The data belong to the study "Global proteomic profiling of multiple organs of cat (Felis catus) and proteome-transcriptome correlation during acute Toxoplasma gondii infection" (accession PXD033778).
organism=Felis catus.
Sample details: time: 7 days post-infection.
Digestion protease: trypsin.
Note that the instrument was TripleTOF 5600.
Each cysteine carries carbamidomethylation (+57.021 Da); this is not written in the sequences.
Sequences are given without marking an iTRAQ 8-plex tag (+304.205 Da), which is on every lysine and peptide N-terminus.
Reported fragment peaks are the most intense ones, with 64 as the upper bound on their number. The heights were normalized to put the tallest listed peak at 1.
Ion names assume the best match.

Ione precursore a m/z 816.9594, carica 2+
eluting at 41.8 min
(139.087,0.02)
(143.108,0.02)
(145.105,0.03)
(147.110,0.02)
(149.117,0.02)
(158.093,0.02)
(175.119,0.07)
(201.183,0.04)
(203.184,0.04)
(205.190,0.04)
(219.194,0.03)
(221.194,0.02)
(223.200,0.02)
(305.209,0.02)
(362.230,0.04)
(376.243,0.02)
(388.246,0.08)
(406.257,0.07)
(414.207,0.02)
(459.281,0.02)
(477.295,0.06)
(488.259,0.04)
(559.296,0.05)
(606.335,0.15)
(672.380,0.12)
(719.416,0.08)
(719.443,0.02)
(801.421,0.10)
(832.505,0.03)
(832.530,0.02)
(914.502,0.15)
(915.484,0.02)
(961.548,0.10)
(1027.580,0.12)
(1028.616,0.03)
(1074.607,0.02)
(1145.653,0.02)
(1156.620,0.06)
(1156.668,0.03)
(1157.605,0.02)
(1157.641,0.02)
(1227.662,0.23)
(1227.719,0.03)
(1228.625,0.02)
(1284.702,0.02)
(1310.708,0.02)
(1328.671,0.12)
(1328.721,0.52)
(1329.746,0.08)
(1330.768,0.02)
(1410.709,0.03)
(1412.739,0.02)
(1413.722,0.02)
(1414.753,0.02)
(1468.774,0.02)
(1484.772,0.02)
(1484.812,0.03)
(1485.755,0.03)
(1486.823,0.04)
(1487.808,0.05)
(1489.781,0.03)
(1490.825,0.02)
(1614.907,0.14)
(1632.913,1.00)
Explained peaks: 175.12: y1 | 559.30: y5 | 672.38: y6 | 961.55: b6 | 158.09: y1-NH3 | 414.21: y4-NH3
Top candidate: ALMPMLLQGQAR, 0.90
Modifications: only the fixed ones
Chemical formula: C64[13C]7H125N20[15N]O18S2
Monoisotopic mass: 1631.9158 Da
Intensity explained: 8%
Bond coverage: 3 of 11
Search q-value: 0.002
Protein match: Phosphatidylserine lipase ABHD16A (ABHD16A, A0ABI7ZHX2)
Taxon: Felis catus